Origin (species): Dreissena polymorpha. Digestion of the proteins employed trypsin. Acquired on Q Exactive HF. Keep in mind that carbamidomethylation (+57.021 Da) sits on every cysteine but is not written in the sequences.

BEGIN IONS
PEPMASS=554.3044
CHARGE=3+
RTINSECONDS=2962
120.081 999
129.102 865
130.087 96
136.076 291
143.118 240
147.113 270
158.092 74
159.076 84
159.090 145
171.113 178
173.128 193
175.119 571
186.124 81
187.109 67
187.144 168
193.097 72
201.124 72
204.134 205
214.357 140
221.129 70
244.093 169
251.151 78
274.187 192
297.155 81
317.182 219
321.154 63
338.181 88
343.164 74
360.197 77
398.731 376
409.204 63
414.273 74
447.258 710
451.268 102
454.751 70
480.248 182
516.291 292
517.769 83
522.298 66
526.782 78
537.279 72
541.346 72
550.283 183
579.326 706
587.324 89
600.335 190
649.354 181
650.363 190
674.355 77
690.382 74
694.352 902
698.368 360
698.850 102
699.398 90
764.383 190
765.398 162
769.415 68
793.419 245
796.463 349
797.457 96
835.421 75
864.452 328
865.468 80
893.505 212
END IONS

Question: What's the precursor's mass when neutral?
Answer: The calculation (m/z − 1.00728) × 3 returns 1659.891 Da.

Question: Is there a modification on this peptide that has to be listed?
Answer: No, none.

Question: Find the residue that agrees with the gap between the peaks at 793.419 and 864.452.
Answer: The step is 71.033; alanine (A) has residue mass 71.037 and matches it.

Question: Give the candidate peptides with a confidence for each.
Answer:
1. VAKNEVGVAVDGALYR 99%

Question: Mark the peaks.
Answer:
ion	m/z
y6	694.35
y5	579.33
y1	175.12
y8	864.45
Imm-Y	136.08
y7	793.42
a2	143.12
b2	171.11
int DGA	244.09
y3	451.27
b8	797.46
y2	338.18
y1-17	158.09
y4	522.30
y2-17	321.15

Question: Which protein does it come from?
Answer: Phosphotransferase (DPMN_066705, A0A9D3YWT8), residues 461 to 476.